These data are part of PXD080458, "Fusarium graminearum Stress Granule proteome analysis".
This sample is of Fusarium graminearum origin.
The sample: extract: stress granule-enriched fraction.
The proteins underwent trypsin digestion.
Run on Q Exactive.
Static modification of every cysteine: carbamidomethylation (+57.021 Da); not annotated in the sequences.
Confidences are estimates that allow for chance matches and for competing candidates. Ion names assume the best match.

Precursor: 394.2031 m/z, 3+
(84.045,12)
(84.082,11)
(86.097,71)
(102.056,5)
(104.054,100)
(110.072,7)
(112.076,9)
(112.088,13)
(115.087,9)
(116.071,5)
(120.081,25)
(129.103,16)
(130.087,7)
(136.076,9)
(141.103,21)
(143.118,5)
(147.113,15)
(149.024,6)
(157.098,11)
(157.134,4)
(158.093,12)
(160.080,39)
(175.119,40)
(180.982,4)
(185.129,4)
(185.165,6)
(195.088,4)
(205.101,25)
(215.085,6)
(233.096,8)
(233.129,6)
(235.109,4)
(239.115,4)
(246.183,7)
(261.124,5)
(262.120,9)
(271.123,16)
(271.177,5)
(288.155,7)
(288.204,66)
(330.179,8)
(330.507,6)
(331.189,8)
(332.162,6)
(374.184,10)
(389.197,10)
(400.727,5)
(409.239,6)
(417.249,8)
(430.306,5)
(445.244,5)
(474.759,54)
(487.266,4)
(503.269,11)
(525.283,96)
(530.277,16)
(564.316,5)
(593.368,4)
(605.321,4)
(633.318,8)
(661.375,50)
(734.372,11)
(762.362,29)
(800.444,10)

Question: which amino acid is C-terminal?
Arginine, i.e. R.

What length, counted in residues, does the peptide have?
9 residues long.

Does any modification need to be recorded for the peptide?
No reportable modification.

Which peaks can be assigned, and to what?
imm. E-H2O	84.05
imm. L/I	86.10
imm. E	102.06
imm. M	104.05
imm. R-NH3	112.09
imm. F	120.08
y1-NH3	158.09
y1	175.12
a2	205.10
b2-H2O	215.09
b2	233.10
y2-NH3	271.18
y2	288.20
y5++	331.19
TMR internal	389.20
y6-NH3++	400.73
y6++	409.24
y3	417.25
y7++	474.76
y8++	525.28
RPFE internal	530.28
y4	564.32
y5	661.38
y6-NH3	800.44

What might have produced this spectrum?
  MTMRPFEIR [99%]

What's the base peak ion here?
m/z 104.054 is assigned as imm. M, that is, the immonium ion of methionine.